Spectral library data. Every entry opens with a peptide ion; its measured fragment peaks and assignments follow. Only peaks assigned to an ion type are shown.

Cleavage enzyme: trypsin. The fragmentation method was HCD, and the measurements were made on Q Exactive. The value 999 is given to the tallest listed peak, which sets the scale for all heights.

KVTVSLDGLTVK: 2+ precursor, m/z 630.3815
- pic 129.102 / 999 = y1-H2O
- pic 130.087 / 65 = y1-NH3
- pic 147.113 / 179 = y1
- pic 211.144 / 66 = b2-NH3
- pic 228.170 / 158 = b2
- pic 246.182 / 77 = y2
- pic 347.230 / 78 = y3
- pic 517.334 / 148 = y5
- pic 800.460 / 116 = b8
- pic 832.479 / 209 = y8
- pic 931.539 / 128 = y9
- pic 1014.578 / 69 = b10
- pic 1032.587 / 609 = y10
- pic 1131.667 / 142 = y11
Assignment confidence: 99%

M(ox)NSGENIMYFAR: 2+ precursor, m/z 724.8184
- pic 120.081 / 766 = imm(F)
- pic 136.076 / 652 = imm(Y)
- pic 175.119 / 850 = y1
- pic 198.087 / 335 = b2-CH4SO
- pic 245.057 / 221 = b2-NH3
- pic 246.156 / 385 = y2
- pic 262.085 / 999 = b2
- pic 349.117 / 279 = b3
- pic 393.224 / 623 = y3
- pic 556.287 / 854 = y4
- pic 914.455 / 703 = y7
- pic 1043.498 / 279 = y8
- pic 1100.518 / 902 = y9
- pic 1187.553 / 829 = y10
- pic 1301.587 / 237 = y11
Assignment confidence: 99%

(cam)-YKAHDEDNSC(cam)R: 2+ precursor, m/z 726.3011
- pic 110.071 / 61 = imm(H)
- pic 175.117 / 198 = y1
- pic 193.097 / 877 = a1
- pic 349.187 / 474 = b2
- pic 420.220 / 224 = b3
- pic 422.179 / 57 = y3
- pic 516.689 / 87 = y8++
- pic 536.217 / 224 = y4
- pic 552.201 / 75 = y9++
- pic 616.254 / 176 = y10++
- pic 651.240 / 49 = y5
- pic 672.311 / 82 = b5
- pic 717.780 / 73 = precursor-NH3++
- pic 780.281 / 233 = y6
- pic 895.320 / 396 = y7
- pic 916.374 / 56 = b7
- pic 1032.360 / 490 = y8
- pic 1103.413 / 999 = y9
Assignment confidence: 90%

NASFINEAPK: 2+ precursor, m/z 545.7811
- pic 84.045 / 100 = imm(E-H2O)
- pic 84.081 / 173 = imm(K-NH3)
- pic 86.097 / 999 = imm(L/I)
- pic 87.056 / 116 = a1
- pic 102.055 / 92 = imm(E)
- pic 120.081 / 134 = imm(F)
- pic 129.102 / 427 = y1-H2O
- pic 130.086 / 88 = y1-NH3
- pic 147.112 / 182 = y1
- pic 158.092 / 457 = a2
- pic 186.087 / 372 = b2
- pic 244.165 / 231 = y2
- pic 255.109 / 121 = b3-H2O
- pic 315.201 / 86 = y3
- pic 558.291 / 103 = y5
- pic 671.371 / 205 = y6
- pic 818.437 / 172 = y7
- pic 905.469 / 309 = y8
Assignment confidence: 99%